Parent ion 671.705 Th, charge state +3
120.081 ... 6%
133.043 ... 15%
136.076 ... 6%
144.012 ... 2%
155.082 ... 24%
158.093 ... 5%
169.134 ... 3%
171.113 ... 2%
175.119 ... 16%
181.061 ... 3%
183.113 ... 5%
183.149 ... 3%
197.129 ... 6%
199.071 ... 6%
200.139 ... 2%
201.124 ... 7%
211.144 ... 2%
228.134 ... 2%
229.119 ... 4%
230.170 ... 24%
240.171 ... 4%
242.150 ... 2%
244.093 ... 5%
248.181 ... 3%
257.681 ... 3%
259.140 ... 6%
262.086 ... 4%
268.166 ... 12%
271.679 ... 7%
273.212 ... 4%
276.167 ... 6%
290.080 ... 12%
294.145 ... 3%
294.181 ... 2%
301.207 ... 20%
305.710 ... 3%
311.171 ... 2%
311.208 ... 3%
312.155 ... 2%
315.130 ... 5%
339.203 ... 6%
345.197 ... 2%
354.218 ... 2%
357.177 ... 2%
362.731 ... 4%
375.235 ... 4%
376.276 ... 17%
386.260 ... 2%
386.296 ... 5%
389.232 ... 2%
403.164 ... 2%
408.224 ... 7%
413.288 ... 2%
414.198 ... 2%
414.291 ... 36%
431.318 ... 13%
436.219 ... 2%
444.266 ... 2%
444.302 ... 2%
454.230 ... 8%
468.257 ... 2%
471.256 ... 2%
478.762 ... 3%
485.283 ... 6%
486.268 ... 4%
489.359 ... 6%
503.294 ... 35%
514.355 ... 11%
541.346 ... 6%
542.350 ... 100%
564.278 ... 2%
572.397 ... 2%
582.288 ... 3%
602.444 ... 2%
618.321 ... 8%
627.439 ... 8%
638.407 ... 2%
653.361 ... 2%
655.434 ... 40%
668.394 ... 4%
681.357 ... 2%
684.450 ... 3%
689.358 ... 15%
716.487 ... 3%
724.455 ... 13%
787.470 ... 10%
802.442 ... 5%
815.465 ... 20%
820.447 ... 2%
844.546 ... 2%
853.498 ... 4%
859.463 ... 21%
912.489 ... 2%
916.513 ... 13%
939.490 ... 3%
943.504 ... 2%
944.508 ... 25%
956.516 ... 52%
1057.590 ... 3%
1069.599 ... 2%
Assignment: [TMT6plex]-ALQIC[Carbamidomethyl]ELPGLADQVTR (confidence 0.99)
Elemental formula: C84[13C]4H150N23[15N]O27S; Share of listed intensity explained: 78%; Backbone bonds with an ion: 15 of 15; Neutral mass: 2012.093 Da
Ion assignments: 133.043 -> imm. C(cam) | 155.082 -> int(PG) | 158.093 -> y1-NH3 | 171.113 -> int(GL) | 175.119 -> y1 | 183.113 -> int(VT-H2O) | 183.149 -> int(LP-CO) | 200.139 -> int(QV-CO) | 201.124 -> int(VT) | 211.144 -> int(LP) | 228.134 -> int(QV) | 230.170 -> tag ion | 242.150 -> int(LQ) | 244.093 -> int(DQ) | 259.140 -> y2-NH3 | 262.086 -> int(C[Carbamidomethyl]E-CO) | 268.166 -> int(LPG) | 273.212 -> a1 | 276.167 -> y2 | 290.080 -> int(C[Carbamidomethyl]E) | 301.207 -> b1 | 315.130 -> int(ADQ) | 339.203 -> int(PGLA) | 357.177 -> int(GLAD) | 375.235 -> y3 | 386.296 -> a2 | 403.164 -> int(IC[Carbamidomethyl]E) | 414.198 -> int(ADQV) | 414.291 -> b2 | 454.230 -> int(PGLAD) | 478.762 -> y9^2 | 485.283 -> y4-H2O | 486.268 -> y4-NH3 | 503.294 -> y4 | 514.355 -> a3 | 542.350 -> b3 | 582.288 -> int(PGLADQ) | 618.321 -> y5 | 627.439 -> a4 | 638.407 -> b4-NH3 | 655.434 -> b4 | 689.358 -> y6 | 787.470 -> a5 | 802.442 -> y7 | 815.465 -> b5 | 859.463 -> y8 | 916.513 -> a6 | 939.490 -> y9-NH3 | 944.508 -> b6 | 956.516 -> y9 | 1057.590 -> b7 | 1069.599 -> y10

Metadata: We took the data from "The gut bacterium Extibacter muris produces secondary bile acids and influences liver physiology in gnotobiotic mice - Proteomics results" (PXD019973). Biological source: Mus musculus. Experimental condition: material: liver. The protein sample was treated with trypsin for digestion. The measurements were made on Q Exactive HF.